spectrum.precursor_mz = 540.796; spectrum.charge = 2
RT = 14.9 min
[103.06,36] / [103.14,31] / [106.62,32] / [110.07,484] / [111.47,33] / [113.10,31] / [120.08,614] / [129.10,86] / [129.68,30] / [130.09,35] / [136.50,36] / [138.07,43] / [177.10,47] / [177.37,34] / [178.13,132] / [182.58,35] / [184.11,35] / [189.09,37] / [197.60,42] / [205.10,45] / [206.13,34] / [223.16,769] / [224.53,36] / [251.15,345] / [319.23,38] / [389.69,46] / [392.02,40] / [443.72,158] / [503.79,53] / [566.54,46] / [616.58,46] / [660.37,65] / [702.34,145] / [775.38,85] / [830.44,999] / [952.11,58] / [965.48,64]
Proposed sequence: HLPTRAEEK, 60%
Peak annotations:
  110.07 H immonium
  129.10 y1-H2O
  130.09 y1-NH3
  223.16 a2
  251.15 b2
  830.44 y7

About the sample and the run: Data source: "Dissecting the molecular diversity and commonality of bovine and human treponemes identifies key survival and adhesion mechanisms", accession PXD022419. Experimental condition: material: cell pellet. The protease here was trypsin. For these measurements the instrument was Q Exactive.